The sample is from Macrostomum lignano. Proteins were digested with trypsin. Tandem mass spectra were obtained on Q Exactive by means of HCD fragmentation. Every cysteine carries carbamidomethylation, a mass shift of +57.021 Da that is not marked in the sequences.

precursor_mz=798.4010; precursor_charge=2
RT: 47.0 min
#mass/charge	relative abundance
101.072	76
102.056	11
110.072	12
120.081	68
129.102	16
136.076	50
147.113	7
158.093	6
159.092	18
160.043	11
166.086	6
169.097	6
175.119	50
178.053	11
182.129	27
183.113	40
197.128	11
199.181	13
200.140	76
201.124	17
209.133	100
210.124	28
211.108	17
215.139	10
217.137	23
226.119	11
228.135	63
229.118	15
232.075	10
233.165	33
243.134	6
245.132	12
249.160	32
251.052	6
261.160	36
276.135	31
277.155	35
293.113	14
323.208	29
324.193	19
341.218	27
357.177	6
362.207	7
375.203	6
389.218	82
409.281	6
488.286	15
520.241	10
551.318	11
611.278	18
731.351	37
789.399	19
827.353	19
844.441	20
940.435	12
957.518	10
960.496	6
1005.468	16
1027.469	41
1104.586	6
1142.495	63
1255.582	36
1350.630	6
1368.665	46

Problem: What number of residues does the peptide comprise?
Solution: It has 14 residues.

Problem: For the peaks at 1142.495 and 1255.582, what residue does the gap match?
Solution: The gap is 113.087, which matches leucine or isoleucine (L/I), residue mass 113.084.

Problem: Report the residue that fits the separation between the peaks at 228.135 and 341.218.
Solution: The spacing of 113.083 matches leucine or isoleucine (L/I), whose residue mass is 113.084.

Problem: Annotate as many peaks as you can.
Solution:
175.119  y(1)
611.278  y(5)
827.353  y(7)
940.435  y(8)
1027.469  y(9)
1142.495  y(10)
1255.582  y(11)
1368.665  y(12)
228.135  b(2)
341.218  b(3)
158.093  y(1)-NH3
210.124  b(2)-H2O
211.108  b(2)-NH3
323.208  b(3)-H2O
324.193  b(3)-NH3
551.318  b(5)-H2O
101.072  a(1)
200.140  a(2)
789.399  precursor-H2O^2+
183.113  int SL-H2O
201.124  int SL
229.118  int ID
102.056  immonium E
136.076  immonium Y

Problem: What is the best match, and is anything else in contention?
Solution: QVLIDSLSEAYSDR, 99%

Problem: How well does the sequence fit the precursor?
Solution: The theoretical value, m/z 798.3992, yields a relative error of +2.2 ppm.

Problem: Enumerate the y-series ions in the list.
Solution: y1, y5, y7, y8, y9, y10, y11 and y12.

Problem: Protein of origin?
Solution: Carboxylesterase type B domain-containing protein (BOX15_Mlig018316g3, A0A267G2Z9), residues 999 to 1012 (shared; other genes: 5).